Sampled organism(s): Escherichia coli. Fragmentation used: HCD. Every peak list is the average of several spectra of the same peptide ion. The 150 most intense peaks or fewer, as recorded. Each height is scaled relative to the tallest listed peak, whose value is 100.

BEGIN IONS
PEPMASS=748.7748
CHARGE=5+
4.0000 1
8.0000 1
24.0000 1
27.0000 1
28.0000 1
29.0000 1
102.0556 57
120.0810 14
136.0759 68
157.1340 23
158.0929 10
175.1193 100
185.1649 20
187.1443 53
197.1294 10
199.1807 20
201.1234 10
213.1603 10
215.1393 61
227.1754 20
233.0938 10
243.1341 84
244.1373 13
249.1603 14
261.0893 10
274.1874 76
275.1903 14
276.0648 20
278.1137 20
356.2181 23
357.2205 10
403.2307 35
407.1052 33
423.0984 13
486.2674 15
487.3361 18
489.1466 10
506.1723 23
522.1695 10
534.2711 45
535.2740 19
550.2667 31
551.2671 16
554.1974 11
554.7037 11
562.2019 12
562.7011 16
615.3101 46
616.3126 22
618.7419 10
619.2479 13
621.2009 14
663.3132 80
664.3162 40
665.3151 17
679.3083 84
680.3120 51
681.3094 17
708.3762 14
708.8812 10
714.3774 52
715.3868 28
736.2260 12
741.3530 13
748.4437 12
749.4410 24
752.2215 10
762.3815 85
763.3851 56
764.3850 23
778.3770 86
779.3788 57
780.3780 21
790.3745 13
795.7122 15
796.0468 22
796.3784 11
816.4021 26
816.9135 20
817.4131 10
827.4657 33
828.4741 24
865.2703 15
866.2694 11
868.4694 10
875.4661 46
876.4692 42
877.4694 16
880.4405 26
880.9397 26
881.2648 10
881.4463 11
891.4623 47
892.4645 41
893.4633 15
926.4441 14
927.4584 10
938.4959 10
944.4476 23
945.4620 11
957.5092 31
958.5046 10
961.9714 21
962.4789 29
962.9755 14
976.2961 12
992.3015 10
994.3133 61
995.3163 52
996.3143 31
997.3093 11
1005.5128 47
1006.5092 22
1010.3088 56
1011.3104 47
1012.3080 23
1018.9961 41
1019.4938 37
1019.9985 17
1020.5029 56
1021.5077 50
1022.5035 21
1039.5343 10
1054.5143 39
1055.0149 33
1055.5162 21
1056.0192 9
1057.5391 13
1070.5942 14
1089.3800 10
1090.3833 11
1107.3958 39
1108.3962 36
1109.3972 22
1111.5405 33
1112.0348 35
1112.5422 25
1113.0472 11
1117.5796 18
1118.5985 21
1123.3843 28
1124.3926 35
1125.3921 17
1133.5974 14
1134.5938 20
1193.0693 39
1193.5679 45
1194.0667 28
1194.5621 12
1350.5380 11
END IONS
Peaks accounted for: {"175.1193": "y1 +R", "487.3361": "y4 +IAK", "868.4694": "y7 +HED", "708.3762": "y11++", "880.4405": "y14++ +QSE", "961.9714": "y15++ +Y", "1018.9961": "y16++ +N", "1054.5143": "y17++ +A", "215.1393": "b2 +TL", "1057.5391": "b10", "158.0929": "y1-NH3", "714.3774": "y6-NH3", "197.1294": "b2-H2O", "926.4441": "b9-H2O", "1039.5343": "b10-H2O", "187.1443": "a2", "356.2181": "ELL internal", "102.0556": "immonium E", "136.0759": "immonium Y", "357.2205": "ELL internal 13C", "708.8812": "y11++ 13C", "715.3868": "y6-NH3 13C", "880.9397": "y14++ 13C", "881.4463": "y14++ 13C2", "927.4584": "b9-H2O 13C", "962.4789": "y15++ 13C", "962.9755": "y15++ 13C2", "1019.4938": "y16++ 13C", "1019.9985": "y16++ 13C2", "1055.0149": "y17++ 13C", "1055.5162": "y17++ 13C2", "1056.0192": "y17++ 13C3"}
Interpretation: TLATELADELLAIYN[+0.9840]ANYQSEYRVEHEDIAKR
Assignment confidence: 90%
Modifications: deamidation on N15; Molecular formula: C164H255N43O57; Calculated monoisotopic mass: 3738.8377 Da; Explained intensity: 23%; Bonds covered: 10 of 31; Taxon: Escherichia coli